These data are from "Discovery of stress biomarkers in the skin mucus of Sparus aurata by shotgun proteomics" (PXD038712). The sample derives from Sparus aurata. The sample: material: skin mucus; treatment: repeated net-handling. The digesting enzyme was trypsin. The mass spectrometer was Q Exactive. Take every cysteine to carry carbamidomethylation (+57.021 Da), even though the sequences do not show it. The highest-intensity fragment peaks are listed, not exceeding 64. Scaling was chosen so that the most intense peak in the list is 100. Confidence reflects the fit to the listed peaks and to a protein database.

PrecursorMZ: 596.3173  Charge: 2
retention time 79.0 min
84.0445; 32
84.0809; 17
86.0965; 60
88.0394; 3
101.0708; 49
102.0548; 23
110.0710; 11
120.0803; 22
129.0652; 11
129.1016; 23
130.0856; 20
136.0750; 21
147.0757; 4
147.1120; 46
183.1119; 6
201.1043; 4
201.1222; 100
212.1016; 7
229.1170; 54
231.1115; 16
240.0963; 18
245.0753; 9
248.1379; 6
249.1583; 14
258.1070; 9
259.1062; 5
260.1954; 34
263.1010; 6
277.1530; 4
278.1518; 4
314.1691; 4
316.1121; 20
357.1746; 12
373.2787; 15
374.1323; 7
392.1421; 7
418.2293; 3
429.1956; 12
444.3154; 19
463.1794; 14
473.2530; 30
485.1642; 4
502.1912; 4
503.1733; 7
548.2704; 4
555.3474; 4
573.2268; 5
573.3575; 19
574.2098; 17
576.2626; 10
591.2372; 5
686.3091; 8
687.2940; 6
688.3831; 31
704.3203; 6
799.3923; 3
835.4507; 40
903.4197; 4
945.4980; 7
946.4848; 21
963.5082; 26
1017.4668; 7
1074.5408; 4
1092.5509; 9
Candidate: VEQFDEALIK
Match confidence: 0.99
Also possible: none
PTMs: none; Molecular formula: C54H86N12O18; Explained intensity: 80%; Backbone bonds with an ion: 9 of 9; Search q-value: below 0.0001; From protein: E1 ubiquitin-activating enzyme (uba1, A0A671UQN0); Location: 408-417; Organism: Sparus aurata; Precursor neutral mass: 1190.620 Da; Stretches of unproven order: none
Fragment ions:
84.0445  imm. E-H2O
84.0809  imm. K-NH3
86.0965  imm. L/I
88.0394  imm. D
101.0708  imm. Q
102.0548  imm. E
120.0803  imm. F
129.1016  y1-H2O
130.0856  y1-NH3
147.1120  y1
201.1222  a2
229.1170  b2
240.0963  internal EQ-H2O
245.0753  internal DE
258.1070  internal EQ
260.1954  y2
263.1010  internal FD
314.1691  internal EAL
316.1121  internal DEA
357.1746  b3
373.2787  y3
374.1323  internal FDE-H2O
392.1421  internal FDE
418.2293  y7^2
429.1956  internal DEAL
444.3154  y4
463.1794  internal FDEA
473.2530  y8-H2O^2
555.3474  y5-H2O
573.3575  y5
688.3831  y6
835.4507  y7
945.4980  y8-H2O
946.4848  y8-NH3
963.5082  y8
1074.5408  y9-H2O
1092.5509  y9